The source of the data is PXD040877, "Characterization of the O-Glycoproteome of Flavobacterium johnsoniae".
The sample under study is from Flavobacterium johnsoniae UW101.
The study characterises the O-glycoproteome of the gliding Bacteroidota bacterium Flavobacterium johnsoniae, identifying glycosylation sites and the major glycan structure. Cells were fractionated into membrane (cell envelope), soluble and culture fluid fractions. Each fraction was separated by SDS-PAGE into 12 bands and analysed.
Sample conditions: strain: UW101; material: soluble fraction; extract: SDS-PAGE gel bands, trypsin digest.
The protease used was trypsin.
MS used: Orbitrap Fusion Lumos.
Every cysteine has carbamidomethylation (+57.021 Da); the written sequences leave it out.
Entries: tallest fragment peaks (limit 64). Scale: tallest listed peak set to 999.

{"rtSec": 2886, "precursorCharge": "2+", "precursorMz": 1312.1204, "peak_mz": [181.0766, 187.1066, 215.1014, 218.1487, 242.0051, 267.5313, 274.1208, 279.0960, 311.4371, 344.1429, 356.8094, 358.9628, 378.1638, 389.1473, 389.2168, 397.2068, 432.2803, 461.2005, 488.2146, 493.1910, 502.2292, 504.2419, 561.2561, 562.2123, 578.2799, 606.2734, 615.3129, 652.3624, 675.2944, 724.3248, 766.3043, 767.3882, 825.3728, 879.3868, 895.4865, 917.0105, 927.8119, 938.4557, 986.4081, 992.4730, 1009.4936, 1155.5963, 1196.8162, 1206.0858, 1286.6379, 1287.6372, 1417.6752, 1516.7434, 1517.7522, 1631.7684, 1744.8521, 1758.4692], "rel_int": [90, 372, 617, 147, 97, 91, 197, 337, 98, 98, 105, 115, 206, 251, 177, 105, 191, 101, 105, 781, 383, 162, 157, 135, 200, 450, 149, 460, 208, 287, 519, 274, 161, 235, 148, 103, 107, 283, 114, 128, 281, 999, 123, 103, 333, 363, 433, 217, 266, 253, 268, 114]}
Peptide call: DVYDLCILDVMMPYKDGYTLAK
Match probability: 99%
Could also be: none in contention
Elemental formula: C118H183N25O36S3
Monoisotopic mass: 2622.2420 Da
Precursor error: -6.0 ppm
Matched intensity: 78%
Backbone bonds with an ion: 16 of 21
Peak labels: 218.1487 y2 +AK; 432.2803 y4 +TL; 652.3624 y6 +GY; 767.3882 y7 +D; 895.4865 y8 +K; 1155.5963 y10 +PY; 1286.6379 y11 +M; 1417.6752 y12 +M; 1516.7434 y13 +V; 1631.7684 y14 +D; 1744.8521 y15 +L; 1009.4936 y17^2 +CI; 215.1014 b2 +DV; 378.1638 b3 +Y; 493.1910 b4 +D; 606.2734 b5 +L; 766.3043 b6 +C; 879.3868 b7 +I; 992.4730 b8 +L; 187.1066 a2; 578.2799 a5; 274.1208 int(LC); 279.0960 int(YD); 389.1473 int(DLC); 389.2168 int(PYK); 502.2292 int(DLCI); 504.2419 int(PYKD); 724.3248 int(PYKDGY); 1287.6372 y11+i; 1517.7522 y13+i